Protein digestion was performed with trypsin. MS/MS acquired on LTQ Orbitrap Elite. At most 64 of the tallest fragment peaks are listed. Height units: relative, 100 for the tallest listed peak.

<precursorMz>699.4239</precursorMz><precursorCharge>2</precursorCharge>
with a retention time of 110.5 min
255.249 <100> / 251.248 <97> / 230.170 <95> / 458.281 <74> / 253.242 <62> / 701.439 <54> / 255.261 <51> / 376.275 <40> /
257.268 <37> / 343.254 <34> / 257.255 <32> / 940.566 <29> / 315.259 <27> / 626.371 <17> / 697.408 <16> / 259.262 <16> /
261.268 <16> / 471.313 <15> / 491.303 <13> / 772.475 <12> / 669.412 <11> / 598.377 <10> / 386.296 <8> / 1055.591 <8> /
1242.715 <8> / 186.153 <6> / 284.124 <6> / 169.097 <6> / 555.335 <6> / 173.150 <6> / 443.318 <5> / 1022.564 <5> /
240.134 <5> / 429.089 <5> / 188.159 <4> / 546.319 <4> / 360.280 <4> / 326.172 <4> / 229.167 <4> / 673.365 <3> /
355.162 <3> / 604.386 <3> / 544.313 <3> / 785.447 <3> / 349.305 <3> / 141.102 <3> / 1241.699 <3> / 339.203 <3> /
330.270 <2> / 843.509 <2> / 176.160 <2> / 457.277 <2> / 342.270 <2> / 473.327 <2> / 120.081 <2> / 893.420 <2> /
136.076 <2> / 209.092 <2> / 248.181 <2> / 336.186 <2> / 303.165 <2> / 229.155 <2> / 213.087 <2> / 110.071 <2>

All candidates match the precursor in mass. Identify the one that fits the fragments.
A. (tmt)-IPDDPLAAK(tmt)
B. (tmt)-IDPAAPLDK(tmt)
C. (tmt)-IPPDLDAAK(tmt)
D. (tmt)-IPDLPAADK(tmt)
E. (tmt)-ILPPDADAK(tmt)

Answer: B
Matching b and y ions: 6 for A, 14 for B, 4 for C, 7 for D and 4 for E.

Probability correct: 0.99
Peak annotations:
230.170: tag ion
458.281: b2
701.439: y4
376.275: y1
343.254: b1
940.566: y7
315.259: a1
626.371: b4
697.408: b5
491.303: y2
772.475: y5
669.412: a5
598.377: a4
1055.591: y8
284.124: int DPA
555.335: b3
1022.564: b8
240.134: int PAA
326.172: int PLD
355.162: int DPAA
604.386: y3
843.509: y6